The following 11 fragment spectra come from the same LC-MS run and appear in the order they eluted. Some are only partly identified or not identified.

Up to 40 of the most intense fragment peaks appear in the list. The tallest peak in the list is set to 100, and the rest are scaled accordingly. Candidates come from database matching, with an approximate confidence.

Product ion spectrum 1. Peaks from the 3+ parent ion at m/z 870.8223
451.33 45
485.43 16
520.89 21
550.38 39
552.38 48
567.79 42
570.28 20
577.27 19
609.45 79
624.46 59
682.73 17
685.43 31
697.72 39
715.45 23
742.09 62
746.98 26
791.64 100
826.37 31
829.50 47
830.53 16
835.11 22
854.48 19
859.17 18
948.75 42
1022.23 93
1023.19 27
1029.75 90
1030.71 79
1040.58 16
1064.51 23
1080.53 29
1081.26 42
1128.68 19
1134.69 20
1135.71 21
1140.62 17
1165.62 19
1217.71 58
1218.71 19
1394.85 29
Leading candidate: (tmtpro)-HDIIAWVN(deam)DIVSLNYTK(tmtpro)
Est. probability: 95%
Matched intensity: 44%; Order not shown by the fragments: H1-A5, N8-D9
Assigned peaks: {"y(1)": 451.33, "b(6)++": 520.89, "y(2)": 552.38, "b(7)++": 570.28, "b(9)++": 685.43, "y(3)": 715.45, "b(10)++": 742.09, "b(11)++": 791.64, "y(4)": 829.50, "y(4) iso1": 830.53, "b(12)++": 835.11, "b(5)": 854.48, "b(14)++": 948.75, "y(6) or b(15)++": 1029.75, "b(6)": 1040.58, "b(16)++": 1080.53, "y(7)": 1128.68}

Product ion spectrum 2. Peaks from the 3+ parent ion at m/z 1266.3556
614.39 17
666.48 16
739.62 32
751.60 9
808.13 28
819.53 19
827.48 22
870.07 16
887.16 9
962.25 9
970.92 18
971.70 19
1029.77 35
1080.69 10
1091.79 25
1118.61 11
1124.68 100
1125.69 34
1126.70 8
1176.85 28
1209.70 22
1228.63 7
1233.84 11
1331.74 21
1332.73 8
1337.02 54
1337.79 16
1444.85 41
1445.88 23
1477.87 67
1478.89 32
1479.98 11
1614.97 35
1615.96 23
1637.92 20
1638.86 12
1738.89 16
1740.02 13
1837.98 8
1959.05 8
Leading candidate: (tmtpro)-LAQEGSEVNVIGIGTSVVTC(cam)PQQPSLGGVYK(tmtpro) as its M+1 isotope
Est. probability: 90%
Matched intensity: 86%; Order not shown by the fragments: L1-V8, N9-V10, G14-T15, S16-V17, P21-Q23, P24-L26, G27-V29, Y30-K31
Assigned peaks: {"y(2)": 614.39, "b(10)++": 666.48, "y(11)++": 739.62, "b(12)++": 751.60, "b(13)++": 808.13, "y(12)++": 819.53, "y(5)": 827.48, "y(13)++": 870.07, "b(15)++": 887.16, "b(18)++": 1029.77, "y(18)++": 1091.79, "b(8)": 1118.61, "y(8)": 1124.68, "y(8) iso1": 1125.69, "y(20)++": 1176.85, "b(10)": 1331.74, "b(10) iso1": 1332.73, "b(23)++": 1337.02, "b(11)": 1444.85, "b(11) iso1": 1445.88, "y(11)": 1477.87, "y(11) iso1": 1478.89, "b(13)": 1614.97, "b(13) iso1": 1615.96, "y(12)": 1637.92, "y(12) iso1": 1638.86, "y(13)": 1738.89, "y(13) iso1": 1740.02, "y(14)": 1837.98, "b(17)": 1959.05}

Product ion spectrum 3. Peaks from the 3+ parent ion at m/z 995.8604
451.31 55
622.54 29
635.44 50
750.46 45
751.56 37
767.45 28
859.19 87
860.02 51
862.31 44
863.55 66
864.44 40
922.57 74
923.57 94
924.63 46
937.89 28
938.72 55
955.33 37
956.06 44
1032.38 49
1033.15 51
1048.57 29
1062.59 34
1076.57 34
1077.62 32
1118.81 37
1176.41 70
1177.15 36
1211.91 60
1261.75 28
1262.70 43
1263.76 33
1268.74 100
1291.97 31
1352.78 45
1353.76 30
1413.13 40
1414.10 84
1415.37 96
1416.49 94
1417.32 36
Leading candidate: (tmtpro)-VNAEGSVDSVFSQVC(cam)THLDALK(tmtpro) as its M+1 isotope
Est. probability: 25%
Close rivals: (tmtpro)-VN(deam)AEGSVDSVFSQVC(cam)THLDALK(tmtpro) [25%]; (tmtpro)-VNAEGSVDSVFSQ(deam)VC(cam)THLDALK(tmtpro) [25%]
Assigned peaks (top candidate): {"y(1)": 451.31, "y(3)": 635.44, "y(4)": 750.46, "y(5)": 863.55, "y(5) iso1": 864.44, "y(14)++": 955.33, "a(8)": 1048.57, "b(8)": 1076.57, "y(8)": 1261.75, "b(10)": 1262.70, "b(10) iso1": 1263.76}

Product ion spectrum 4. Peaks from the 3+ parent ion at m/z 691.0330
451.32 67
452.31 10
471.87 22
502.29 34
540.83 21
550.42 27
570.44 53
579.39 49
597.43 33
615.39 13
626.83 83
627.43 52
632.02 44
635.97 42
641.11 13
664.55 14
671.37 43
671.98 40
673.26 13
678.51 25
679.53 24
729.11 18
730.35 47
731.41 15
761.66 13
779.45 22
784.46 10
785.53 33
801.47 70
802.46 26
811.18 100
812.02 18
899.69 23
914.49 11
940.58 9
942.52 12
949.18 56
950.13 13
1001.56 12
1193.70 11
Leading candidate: (tmtpro)-M(ox)TELFQSLADLNNVR
Est. probability: 70%
Close rivals: (tmtpro)-MTELYQSLADLNNVR [20%]
Assigned peaks (top candidate): {"b(5)++": 471.87, "y(4)": 502.29, "b(7)-H2O++": 570.44, "b(7)++": 579.39, "y(5)-H2O": 597.43, "y(5)": 615.39, "b(8)-H2O++": 626.83, "b(8)++": 635.97, "b(9)++": 671.37, "b(10)++": 729.11, "y(6)": 730.35, "y(6) iso1": 731.41, "b(11)++": 785.53, "y(7)": 801.47, "y(7) iso1": 802.46, "b(13)++": 899.69, "y(8)": 914.49, "b(5)": 942.52, "b(14)++": 949.18, "y(9)": 1001.56}

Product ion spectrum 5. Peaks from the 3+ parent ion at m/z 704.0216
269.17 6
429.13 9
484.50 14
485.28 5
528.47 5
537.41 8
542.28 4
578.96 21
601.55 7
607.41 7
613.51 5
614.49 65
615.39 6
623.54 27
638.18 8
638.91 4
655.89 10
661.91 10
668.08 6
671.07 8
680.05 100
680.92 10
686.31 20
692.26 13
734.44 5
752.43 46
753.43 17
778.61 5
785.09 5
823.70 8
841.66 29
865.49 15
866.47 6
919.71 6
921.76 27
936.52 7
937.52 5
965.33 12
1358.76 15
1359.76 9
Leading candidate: (tmtpro)-YNPGSYSTAIPLLC(cam)SY
Est. probability: 90%
Matched intensity: 75%; Order not shown by the fragments: Y1-S7, P11-L12
Assigned peaks: {"y(2)": 269.17, "y(3)": 429.13, "b(7)++": 537.41, "y(4)": 542.28, "b(8)-H2O++": 578.96, "b(9)-H2O++": 614.49, "b(9)++": 623.54, "b(10)-H2O++": 671.07, "b(10)++": 680.05, "y(6)-H2O": 734.44, "y(6)": 752.43, "y(6) iso1": 753.43, "b(12)++": 785.09, "b(13)++": 841.66, "y(7)": 865.49, "y(7) iso1": 866.47, "b(14)++": 921.76, "y(8)": 936.52, "y(8) iso1": 937.52, "b(15)++": 965.33, "b(10)": 1358.76, "b(10) iso1": 1359.76}

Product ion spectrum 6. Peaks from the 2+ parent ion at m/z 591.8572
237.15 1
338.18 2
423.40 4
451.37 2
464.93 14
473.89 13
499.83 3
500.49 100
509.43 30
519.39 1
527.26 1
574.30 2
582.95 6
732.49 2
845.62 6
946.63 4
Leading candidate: (tmtpro)-SLNILTAF
Est. probability: 90%
Matched intensity: 12%; Order not shown by the fragments: S1-I4, A7-F8
Assigned peaks: {"y(2)": 237.15, "y(3)": 338.18, "precursor-H2O++": 582.95, "b(4)": 732.49, "b(5)": 845.62, "b(6)": 946.63}

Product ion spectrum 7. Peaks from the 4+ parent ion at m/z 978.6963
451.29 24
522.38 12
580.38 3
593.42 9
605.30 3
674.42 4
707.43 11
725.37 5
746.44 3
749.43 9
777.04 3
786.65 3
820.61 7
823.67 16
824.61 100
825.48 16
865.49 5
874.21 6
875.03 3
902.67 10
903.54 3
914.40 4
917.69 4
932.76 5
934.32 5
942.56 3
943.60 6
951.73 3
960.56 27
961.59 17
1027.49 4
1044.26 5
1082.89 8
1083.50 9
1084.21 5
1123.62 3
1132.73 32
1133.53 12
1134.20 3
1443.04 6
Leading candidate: (tmtpro)-TVSDC(cam)C(cam)PDFWDFC(cam)LGVPPPFPPIQGC(cam)MHGGR as its M+1 isotope
Est. probability: 60%
Assigned peaks: {"y(11)++": 605.30, "b(4)": 707.43, "y(15)++": 824.61, "y(16)++": 874.21, "y(17)++": 902.67, "b(6)": 1027.49, "b(15)++": 1082.89, "b(16)-H2O++": 1123.62, "b(16)++": 1132.73}

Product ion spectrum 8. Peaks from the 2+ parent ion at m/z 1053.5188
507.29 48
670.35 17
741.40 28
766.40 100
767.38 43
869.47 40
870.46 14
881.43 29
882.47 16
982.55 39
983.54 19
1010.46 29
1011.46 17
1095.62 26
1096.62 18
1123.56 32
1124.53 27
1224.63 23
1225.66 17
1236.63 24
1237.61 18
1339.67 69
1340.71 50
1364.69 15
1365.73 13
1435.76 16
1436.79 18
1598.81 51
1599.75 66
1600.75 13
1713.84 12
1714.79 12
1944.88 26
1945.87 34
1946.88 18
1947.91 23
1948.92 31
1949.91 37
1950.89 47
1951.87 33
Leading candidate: (tmtpro)-SDYAQLLEDMQNAFR as its M+1 isotope
Est. probability: 75%
Close rivals: (tmtpro)-SDYAQLLEDMQN(deam)AFR [20%]
Assigned peaks (top candidate): {"y(4) or b(2)": 507.29, "b(3)": 670.35, "b(4)": 741.40, "y(6)": 766.40, "y(6) iso1": 767.38, "b(5)": 869.47, "b(5) iso1": 870.46, "y(7)": 881.43, "y(7) iso1": 882.47, "b(6)": 982.55, "b(6) iso1": 983.54, "y(8)": 1010.46, "y(8) iso1": 1011.46, "b(7)": 1095.62, "b(7) iso1": 1096.62, "y(9)": 1123.56, "y(9) iso1": 1124.53, "b(8)": 1224.63, "b(8) iso1": 1225.66, "y(10)": 1236.63, "y(10) iso1": 1237.61, "b(9)": 1339.67, "b(9) iso1": 1340.71, "y(11)": 1364.69, "y(11) iso1": 1365.73, "y(12)": 1435.76, "y(12) iso1": 1436.79, "y(13)": 1598.81, "y(14)": 1713.84, "y(14) iso1": 1714.79}

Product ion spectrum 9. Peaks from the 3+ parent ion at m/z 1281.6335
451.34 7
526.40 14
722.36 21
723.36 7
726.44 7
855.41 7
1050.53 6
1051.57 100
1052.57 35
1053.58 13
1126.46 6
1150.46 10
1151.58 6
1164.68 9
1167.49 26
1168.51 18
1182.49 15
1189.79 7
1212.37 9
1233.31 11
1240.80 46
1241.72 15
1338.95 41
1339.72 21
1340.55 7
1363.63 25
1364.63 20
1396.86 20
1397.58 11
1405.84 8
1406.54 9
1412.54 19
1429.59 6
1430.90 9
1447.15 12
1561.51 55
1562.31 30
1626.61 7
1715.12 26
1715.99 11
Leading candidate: NNWPPLPSNFPVGPC(cam)FYQDFSVDIPVEFQK(tmtpro)
Est. probability: 90%
Matched intensity: 75%; Order not shown by the fragments: N1-W3, P4-L6, P7-N9, P11-V12, P14-F20, V22-D23, P25-V26, F28-Q29
Assigned peaks: {"y(1)": 451.34, "y(6)++": 526.40, "b(6)": 722.36, "b(6) iso1": 723.36, "y(3)": 726.44, "y(4)": 855.41, "y(6)": 1051.57, "y(6) iso1": 1052.57, "b(10)-NH3": 1150.46, "b(10)-NH3 iso1": 1151.58, "y(7)": 1164.68, "b(10)": 1167.49, "b(10) iso1": 1168.51, "b(20)++": 1189.79, "y(17)++": 1212.37, "b(21)++": 1233.31, "y(18)++": 1240.80, "y(20)++": 1338.95, "b(12)": 1363.63, "b(12) iso1": 1364.63, "b(24)++": 1396.86, "y(21)++": 1412.54, "y(24)++": 1561.51, "y(27)++": 1715.12}

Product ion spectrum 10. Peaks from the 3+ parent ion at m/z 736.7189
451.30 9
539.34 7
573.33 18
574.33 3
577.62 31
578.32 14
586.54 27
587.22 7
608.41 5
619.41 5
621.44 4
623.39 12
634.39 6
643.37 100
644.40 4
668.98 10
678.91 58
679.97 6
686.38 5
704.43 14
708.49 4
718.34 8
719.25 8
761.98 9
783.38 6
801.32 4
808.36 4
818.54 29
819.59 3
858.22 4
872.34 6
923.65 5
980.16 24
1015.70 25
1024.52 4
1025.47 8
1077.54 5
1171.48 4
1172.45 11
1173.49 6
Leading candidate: (tmtpro)-LC(cam)ESLGLC(cam)VADLPLLAC(cam)
Est. probability: 90%
Matched intensity: 35%; Order not shown by the fragments: L1-C2, E3-L7, P13-L14
Assigned peaks: {"y(5)": 573.33, "y(5) iso1": 574.33, "b(2)": 578.32, "b(8)++": 619.41, "b(9)++": 668.98, "y(6)": 686.38, "b(10)++": 704.43, "b(11)++": 761.98, "y(7)-H2O": 783.38, "y(7)": 801.32, "b(12)++": 818.54, "y(8)": 872.34, "b(14)++": 923.65, "b(15)++": 980.16, "b(16)++": 1015.70, "b(7)": 1077.54}

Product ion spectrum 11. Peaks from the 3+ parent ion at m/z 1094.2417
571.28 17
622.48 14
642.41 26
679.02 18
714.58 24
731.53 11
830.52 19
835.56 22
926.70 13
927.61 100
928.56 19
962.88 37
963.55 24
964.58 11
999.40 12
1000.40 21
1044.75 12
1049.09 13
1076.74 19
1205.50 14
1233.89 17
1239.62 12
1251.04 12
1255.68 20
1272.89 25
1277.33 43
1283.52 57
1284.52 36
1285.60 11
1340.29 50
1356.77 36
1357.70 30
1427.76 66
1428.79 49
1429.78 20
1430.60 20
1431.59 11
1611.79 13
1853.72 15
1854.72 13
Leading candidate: (tmtpro)-ILEAVGLQDIAPSPAAFPN(deam)FEDSTLFGR
Est. probability: 70%
Assigned peaks: {"b(9)++": 622.48, "b(3)-H2O or y(11)++": 642.41, "b(10)++": 679.02, "b(11)++": 714.58, "b(4)": 731.53, "b(5)": 830.52, "y(15)++": 835.56, "y(17)++": 927.61, "y(18)++": 962.88, "b(17)++": 999.40, "y(11)": 1283.52, "y(11) iso1": 1284.52, "b(10)": 1356.77, "b(10) iso1": 1357.70, "b(11)": 1427.76, "b(11) iso1": 1428.79, "y(12)": 1430.60, "y(12) iso1": 1431.59, "b(13)": 1611.79, "y(17)": 1853.72, "y(17) iso1": 1854.72}

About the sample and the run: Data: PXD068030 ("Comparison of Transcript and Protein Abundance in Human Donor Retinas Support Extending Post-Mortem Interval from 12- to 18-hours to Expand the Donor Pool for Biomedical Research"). Organism of origin: Homo sapiens. The study tested whether extending the post-mortem interval from 12 to 18 hours changes transcript and protein abundance in human donor retinas. Paired eyes from 7 donors were used: the right eye retina was preserved at 12 hours and the left eye at 18 hours. Proteins were measured by TMTpro 16-plex quantitative proteomics, with all samples in one multiplex split into high-pH fractions. Conditions of this sample: material: retina (macular punch inferior to fovea); mixed in multiplex: post-mortem interval 12 h and 18 h, 7 donors; fraction: high pH fraction 30% acetonitrile. Proteolytic enzyme: trypsin. Setup: Orbitrap Eclipse, CID. Fragments were measured at unit resolution, so match them within 0.5 m/z.